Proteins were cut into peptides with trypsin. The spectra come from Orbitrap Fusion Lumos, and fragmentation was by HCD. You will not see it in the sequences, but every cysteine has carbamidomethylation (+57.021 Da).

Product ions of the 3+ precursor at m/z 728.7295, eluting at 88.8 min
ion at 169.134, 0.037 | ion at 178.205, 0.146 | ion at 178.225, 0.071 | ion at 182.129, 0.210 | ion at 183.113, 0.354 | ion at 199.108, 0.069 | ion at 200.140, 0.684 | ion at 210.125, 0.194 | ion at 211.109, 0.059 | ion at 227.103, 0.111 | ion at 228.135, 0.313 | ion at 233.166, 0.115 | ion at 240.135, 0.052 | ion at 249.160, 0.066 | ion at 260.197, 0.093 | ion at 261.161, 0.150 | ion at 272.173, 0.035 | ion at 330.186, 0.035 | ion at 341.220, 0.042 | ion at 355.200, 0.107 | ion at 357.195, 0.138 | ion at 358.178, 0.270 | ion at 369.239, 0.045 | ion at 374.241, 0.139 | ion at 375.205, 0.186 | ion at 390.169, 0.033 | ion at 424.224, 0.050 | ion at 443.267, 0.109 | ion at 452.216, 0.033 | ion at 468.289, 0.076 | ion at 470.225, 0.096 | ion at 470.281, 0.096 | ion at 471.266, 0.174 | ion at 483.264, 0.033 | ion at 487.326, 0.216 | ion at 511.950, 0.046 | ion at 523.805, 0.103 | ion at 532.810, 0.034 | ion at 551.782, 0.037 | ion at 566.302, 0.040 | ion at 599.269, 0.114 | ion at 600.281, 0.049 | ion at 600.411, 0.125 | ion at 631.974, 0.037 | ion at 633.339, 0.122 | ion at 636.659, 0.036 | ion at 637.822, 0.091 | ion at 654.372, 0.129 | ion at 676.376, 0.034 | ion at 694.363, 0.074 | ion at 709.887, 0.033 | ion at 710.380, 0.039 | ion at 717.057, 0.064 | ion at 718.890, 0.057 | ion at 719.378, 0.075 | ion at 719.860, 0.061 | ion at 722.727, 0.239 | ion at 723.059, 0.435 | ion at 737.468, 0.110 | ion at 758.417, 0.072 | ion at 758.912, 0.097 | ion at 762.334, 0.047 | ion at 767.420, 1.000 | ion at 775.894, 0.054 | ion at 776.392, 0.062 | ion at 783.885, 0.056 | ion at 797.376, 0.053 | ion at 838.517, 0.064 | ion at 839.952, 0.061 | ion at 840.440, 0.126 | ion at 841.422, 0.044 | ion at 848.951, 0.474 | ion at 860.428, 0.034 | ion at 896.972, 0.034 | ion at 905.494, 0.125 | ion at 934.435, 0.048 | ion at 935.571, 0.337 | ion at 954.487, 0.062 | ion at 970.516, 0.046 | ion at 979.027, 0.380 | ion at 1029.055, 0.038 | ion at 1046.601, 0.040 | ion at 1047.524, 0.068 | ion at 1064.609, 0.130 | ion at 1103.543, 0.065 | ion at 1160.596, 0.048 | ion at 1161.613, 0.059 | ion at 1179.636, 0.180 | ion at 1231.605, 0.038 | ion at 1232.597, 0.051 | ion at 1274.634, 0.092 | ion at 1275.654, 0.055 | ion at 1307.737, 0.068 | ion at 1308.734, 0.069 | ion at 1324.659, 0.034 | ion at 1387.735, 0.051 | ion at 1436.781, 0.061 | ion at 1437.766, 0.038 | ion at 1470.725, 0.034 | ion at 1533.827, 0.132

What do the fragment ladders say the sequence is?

The precursor ion at m/z 728.7295 carries charge 3+, so its neutral mass is 2183.167 Da.

y series, read from the C-terminus, starting from water plus a proton (19.018):
y2 260.197: +241.179 = a gap that may be K + L/I (this step gives no order)
y3 374.241: +114.044 = N
y4 487.326: +113.085 = L/I
y5 600.411: +113.085 = L/I
y6 737.468: +137.057 = H
y7 838.517: +101.049 = T
y8 935.571: +97.054 = P
y9 1064.609: +129.038 = E
y10 1179.636: +115.027 = D
y11 1307.737: +128.101 = K
y12 1436.781: +129.044 = E
y13 1533.827: +97.046 = P
From the last y ion to the whole peptide (MH+): 650.35 = unidentified residues

b series, read from the N-terminus, starting from a proton (1.007):
b2 228.135: +227.128 = a gap that may be A + R, or L/I + N, or Q + V (this step gives no order)
b3 375.205: +147.070 = F

The complement of y 1533.827 lies 276.15 from b 375.205: a gap that may be L/I + Y (this step gives no order)

Together the steps give [227.128 Da]F[276.15 Da]PEKDEPTHLLN[241.179 Da], with each open stretch written as its mass. Read L as L or I.

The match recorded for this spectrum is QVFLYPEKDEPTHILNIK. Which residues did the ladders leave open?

Gap 227.128 -> QV (227.127)
Gap 276.15 -> LY (276.147)
Gap 241.179 -> IK (241.179)
Whole peptide: calculated 2183.163 Da, measured 2183.167.

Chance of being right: 0.99
Ions assigned:
767.42,y13 2+
200.14,a2
848.95,y14 2+
723.06,prec-NH3 3+
979.03,y16 2+
935.57,y8
228.14,b2
358.18,b3-NH3
722.73,prec-H2O 3+
487.33,y4
210.13,b2-H2O
375.21,b3
1179.64,y10
471.27,b4-NH3
261.16,internal FL
374.24,y3
357.20,b3-H2O
1533.83,y13
1064.61,y9
654.37,y11 2+
600.41,y5
905.49,y15 2+
633.34,b5-H2O
233.17,internal FL-CO
599.27,internal PEKDE
227.10,internal PE
737.47,y6
355.20,internal PEK
523.81,y9-H2O 2+
758.91,y13-NH3 2+
470.23,internal PEKD
470.28,b4-H2O
260.20,y2
468.29,y8 2+
758.42,y13-H2O 2+
199.11,internal PT
1308.73,y11 isotope
1307.74,y11
1103.54,b9-NH3
838.52,y7
954.49,b16-NH3 2+
839.95,y14-H2O 2+
1436.78,y12
211.11,b2-NH3
718.89,y12 2+
783.89,b13-H2O 2+
1232.60,b10-NH3
424.22,internal FLY
970.52,y16-NH3 2+
369.24,y6 2+
341.22,internal ILN
1046.60,y9-H2O
710.38,y12-NH3 2+
1231.61,b10-H2O
551.78,b9-H2O 2+
676.38,internal PTHILN
860.43,b7-NH3
896.97,b15-H2O 2+
532.81,y9 2+
390.17,internal YPE
709.89,y12-H2O 2+